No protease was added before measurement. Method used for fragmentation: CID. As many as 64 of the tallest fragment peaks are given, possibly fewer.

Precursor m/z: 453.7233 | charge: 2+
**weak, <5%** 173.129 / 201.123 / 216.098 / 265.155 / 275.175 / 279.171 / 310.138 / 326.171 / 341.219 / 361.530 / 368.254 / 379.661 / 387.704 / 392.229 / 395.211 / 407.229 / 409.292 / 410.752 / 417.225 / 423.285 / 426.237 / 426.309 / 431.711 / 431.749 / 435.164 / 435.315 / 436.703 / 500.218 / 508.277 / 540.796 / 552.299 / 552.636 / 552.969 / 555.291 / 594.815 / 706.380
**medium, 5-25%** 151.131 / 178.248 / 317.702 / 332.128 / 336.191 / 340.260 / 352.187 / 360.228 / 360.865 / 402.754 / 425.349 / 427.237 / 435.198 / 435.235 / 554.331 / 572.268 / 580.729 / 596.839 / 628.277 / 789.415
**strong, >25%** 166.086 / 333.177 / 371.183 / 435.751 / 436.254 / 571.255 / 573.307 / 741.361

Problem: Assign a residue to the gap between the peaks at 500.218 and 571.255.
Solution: Subtraction gives 71.037, which matches the residue mass of alanine (A) (71.037).

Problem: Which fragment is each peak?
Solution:
* 166.09 = y1
* 279.17 = y2
* 336.19 = y3
* 407.23 = y4
* 332.13 = b3
* 500.22 = b5
* 571.26 = b6
* 628.28 = b7
* 741.36 = b8

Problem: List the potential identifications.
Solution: MEAPAAGLF
Confidence: 99%

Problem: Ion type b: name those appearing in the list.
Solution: b3, b5, b6, b7 and b8.

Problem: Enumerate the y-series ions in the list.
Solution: y1, y2, y3 and y4.

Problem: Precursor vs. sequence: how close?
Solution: m/z calculated: 453.7231. Resulting error: +0.4 ppm.

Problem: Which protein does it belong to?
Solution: Dolichyl-diphosphooligosaccharide--protein glycosyltransferase subunit 1 (RPN1, P04843), residues 1 to 9.